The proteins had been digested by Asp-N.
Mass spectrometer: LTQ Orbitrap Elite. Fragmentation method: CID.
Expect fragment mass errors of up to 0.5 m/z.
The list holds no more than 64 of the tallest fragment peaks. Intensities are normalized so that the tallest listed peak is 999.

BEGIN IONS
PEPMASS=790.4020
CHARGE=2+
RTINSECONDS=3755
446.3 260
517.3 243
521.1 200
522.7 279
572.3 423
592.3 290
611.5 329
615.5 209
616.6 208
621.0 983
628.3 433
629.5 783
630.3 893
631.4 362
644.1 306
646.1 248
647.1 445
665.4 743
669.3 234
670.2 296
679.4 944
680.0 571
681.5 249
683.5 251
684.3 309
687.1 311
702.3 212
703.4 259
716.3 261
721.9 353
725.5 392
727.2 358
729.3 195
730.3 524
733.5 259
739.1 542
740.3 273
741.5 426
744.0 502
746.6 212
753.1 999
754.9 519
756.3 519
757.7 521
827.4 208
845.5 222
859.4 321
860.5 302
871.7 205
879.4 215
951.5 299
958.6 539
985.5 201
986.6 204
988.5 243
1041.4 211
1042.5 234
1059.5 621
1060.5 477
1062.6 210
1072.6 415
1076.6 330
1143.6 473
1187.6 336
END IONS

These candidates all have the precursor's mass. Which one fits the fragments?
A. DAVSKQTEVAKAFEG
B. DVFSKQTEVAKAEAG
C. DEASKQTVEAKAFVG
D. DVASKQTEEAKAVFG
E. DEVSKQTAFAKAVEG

Candidate D: DVASKQTEEAKAVFG. Number of matched b and y ions: 7 for A, 3 for B, 10 for C, 13 for D and 4 for E.

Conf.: high
Fragment ions: y5 at 521.1, y6 at 592.3, b6 at 629.5, y13^2 at 683.5, y7-H2O at 703.4, b7 at 730.3, b8 at 859.4, y9 at 951.5, b9 at 988.5, b10-H2O at 1041.4, b10-NH3 at 1042.5, b10 at 1059.5, b10+i at 1060.5, y10-NH3 at 1062.6, b11 at 1187.6